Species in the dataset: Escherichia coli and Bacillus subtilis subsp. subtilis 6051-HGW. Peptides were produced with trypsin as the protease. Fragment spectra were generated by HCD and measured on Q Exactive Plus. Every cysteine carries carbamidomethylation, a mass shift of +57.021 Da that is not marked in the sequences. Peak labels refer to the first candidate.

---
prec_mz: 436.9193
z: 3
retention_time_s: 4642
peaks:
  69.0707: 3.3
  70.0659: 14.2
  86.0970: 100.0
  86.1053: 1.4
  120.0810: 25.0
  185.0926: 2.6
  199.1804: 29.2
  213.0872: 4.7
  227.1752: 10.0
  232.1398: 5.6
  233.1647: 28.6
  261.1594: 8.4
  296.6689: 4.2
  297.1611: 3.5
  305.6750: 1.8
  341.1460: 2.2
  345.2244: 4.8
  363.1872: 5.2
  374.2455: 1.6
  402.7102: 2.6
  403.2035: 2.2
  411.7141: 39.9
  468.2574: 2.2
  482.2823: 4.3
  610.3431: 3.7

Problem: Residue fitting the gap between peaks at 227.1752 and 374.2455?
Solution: The residue matching the gap of 147.0703 is phenylalanine (F), residue mass 147.0684.

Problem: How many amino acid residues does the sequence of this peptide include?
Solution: It contains 11 residues.

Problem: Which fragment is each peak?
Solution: 86.0970 = Imm-L/I; 411.7141 = y7 2+; 199.1804 = a2; 233.1647 = internal LF-CO; 120.0810 = Imm-F; 70.0659 = Imm-P; 227.1752 = b2; 261.1594 = internal LF; 232.1398 = y2; 363.1872 = y6 2+; 345.2244 = y3; 213.0872 = internal PD; 482.2823 = y4; 610.3431 = y5; 297.1611 = y5-NH3 2+; 185.0926 = internal PD-CO; 402.7102 = y7-H2O 2+; 341.1460 = internal PDQ; 468.2574 = y8 2+; 403.2035 = y7-NH3 2+; 305.6750 = y5 2+; 374.2455 = b3

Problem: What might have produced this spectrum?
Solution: ILFLPDQHLGR, probability 0.99

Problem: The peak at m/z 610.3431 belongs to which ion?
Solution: That peak, m/z 610.3431, is y5: the last 5 residues (QHLGR), charge 1+.